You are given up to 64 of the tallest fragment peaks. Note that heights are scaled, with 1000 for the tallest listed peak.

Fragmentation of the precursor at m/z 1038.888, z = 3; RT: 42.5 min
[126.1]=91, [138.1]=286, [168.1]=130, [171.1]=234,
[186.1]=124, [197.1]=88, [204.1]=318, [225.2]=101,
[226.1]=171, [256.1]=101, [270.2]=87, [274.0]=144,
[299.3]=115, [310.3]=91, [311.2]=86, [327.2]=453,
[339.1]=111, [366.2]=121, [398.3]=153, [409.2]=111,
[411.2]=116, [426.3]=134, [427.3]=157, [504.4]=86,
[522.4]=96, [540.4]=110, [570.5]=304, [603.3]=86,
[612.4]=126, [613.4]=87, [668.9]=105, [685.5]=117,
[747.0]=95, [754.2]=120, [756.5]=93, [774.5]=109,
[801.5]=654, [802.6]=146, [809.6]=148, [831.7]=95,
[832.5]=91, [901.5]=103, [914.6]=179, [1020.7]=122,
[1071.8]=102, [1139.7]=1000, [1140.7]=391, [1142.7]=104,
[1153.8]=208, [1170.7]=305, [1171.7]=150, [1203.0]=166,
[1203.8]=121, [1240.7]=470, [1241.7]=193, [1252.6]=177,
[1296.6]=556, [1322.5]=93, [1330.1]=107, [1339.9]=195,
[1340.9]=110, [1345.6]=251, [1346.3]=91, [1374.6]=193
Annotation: 1139.7 (y10) | 801.5 (y7) | 1240.7 (y11) | 327.2 (b4) | 1140.7 (y10 13C) | 1170.7 (b12) | 570.5 (y10^2) | 171.1 (b2) | 1153.8 (y21-H3PO4^2) | 1339.9 (y12) | 1241.7 (y11 13C) | 914.6 (y8) | 398.3 (a5) | 1171.7 (b12 13C) | 802.6 (y7 13C) | 426.3 (b5) | 612.4 (b7) | 299.3 (a4) | 1340.9 (y12 13C) | 668.9 (b14-H3PO4^2) | 1142.7 (a12) | 1071.8 (b11) | 270.2 (b3) | 603.3 (y5) | 504.4 (y4)
Leading candidate: VAVGVGEVGFRVPS(+79.97)VEIVTPQLPTVEVEK
Confidence in the match: 0.95
Calculated mass: 3113.6414 Da; Intensity explained: 53%; Backbone bonds with an ion: 14 of 28; Taxon: Mus musculus; Neutral mass: 3113.642 Da

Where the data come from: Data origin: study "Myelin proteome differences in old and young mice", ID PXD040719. Sampled organism(s): Mus musculus. The sample: strain: C57BL/6J; material: sciatic nerve myelin fraction (pooled nerves); extract: myelin isolated by sucrose gradient ultracentrifugation. For digestion, trypsin was used. Spectra were recorded on Orbitrap Fusion Lumos using HCD fragmentation. The fragment scans are low resolution (about ±0.5 m/z).